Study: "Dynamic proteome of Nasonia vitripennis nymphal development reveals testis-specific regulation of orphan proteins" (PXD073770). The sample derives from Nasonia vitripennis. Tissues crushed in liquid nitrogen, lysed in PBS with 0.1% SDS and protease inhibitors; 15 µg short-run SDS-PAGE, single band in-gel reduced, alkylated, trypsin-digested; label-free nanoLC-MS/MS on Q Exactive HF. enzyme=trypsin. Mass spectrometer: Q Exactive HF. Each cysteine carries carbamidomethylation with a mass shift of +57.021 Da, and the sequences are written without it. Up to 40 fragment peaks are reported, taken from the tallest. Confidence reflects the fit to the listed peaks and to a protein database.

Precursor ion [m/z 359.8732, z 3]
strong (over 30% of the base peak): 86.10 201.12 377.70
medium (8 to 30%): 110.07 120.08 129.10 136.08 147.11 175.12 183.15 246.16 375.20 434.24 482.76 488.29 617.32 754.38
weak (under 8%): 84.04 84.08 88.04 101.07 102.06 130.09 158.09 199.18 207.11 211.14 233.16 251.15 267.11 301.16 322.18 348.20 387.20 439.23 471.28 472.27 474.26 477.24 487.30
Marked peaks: {"y1 +R": 175.12, "y2 +A": 246.16, "y3 +E": 375.20, "y5 +EI": 617.32, "y6 +H": 754.38, "y6++": 377.70, "y7++ +L": 434.24, "y8++ +P": 482.76, "y8+++": 322.18, "b2 +IP": 211.14, "y1-NH3": 158.09, "a2": 183.15, "internal LH": 251.15, "internal HE": 267.11, "internal PLH": 348.20, "internal PLHE": 477.24, "immonium E-H2O": 84.04, "immonium L/I": 86.10, "immonium E": 102.06, "immonium H": 110.07}
Peptide: IPLHEIEAR
Est. probability: 0.99
Modifications: none; Elemental formula: C48H80N14O14; Bond coverage: 7 of 8; Measured neutral mass: 1076.598 Da; Residues the ladder does not order: E5-I6